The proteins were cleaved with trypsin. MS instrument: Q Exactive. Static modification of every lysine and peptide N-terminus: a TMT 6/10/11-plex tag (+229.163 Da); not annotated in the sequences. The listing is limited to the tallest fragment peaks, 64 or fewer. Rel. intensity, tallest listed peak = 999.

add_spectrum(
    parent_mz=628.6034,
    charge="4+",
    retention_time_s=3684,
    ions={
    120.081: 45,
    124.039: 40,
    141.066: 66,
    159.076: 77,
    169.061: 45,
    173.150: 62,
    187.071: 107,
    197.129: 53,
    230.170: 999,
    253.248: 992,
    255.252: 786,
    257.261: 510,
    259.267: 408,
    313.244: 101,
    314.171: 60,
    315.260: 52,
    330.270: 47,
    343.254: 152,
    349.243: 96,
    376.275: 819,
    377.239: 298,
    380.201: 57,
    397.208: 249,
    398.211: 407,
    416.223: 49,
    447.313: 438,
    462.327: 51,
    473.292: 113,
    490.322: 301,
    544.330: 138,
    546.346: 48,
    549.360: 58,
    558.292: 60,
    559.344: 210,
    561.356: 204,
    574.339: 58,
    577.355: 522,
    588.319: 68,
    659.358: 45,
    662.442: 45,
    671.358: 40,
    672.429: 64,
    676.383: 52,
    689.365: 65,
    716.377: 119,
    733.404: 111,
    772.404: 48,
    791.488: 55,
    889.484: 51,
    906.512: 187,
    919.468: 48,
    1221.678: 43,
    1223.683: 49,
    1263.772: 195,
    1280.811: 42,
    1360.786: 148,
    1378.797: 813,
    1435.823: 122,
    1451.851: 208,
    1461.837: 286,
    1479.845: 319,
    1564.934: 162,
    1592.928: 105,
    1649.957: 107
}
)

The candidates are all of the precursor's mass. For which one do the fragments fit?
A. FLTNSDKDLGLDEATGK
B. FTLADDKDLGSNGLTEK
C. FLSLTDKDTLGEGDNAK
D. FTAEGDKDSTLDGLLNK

FLSLTDKDTLGEGDNAK, option C.

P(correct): 0.99
Fragment annotation:
  230.17 whole tag
  376.28 y1
  1378.80 b8
  577.36 b3
  447.31 y2
  1479.85 b9
  490.32 b2
  377.24 b1
  1461.84 b9-H2O
  559.34 b3-H2O
  1451.85 a9
  561.36 y3
  1263.77 b7
  906.51 b6
  1564.93 a10
  1360.79 b8-H2O
  544.33 y3-NH3
  716.38 y5-NH3
  473.29 internal DK
  733.40 y5
  1649.96 b11
  187.07 internal GE
  1592.93 b10
  349.24 a1
  159.08 internal GE-CO
  588.32 internal DKD
  689.37 internal TDKD
  672.43 b4-H2O
  574.34 internal TDK
  549.36 a3
  791.49 b5
  676.38 y4
  462.33 a2
  919.47 y7
  659.36 y4-NH3
  120.08 immonium F
  169.06 internal GE-H2O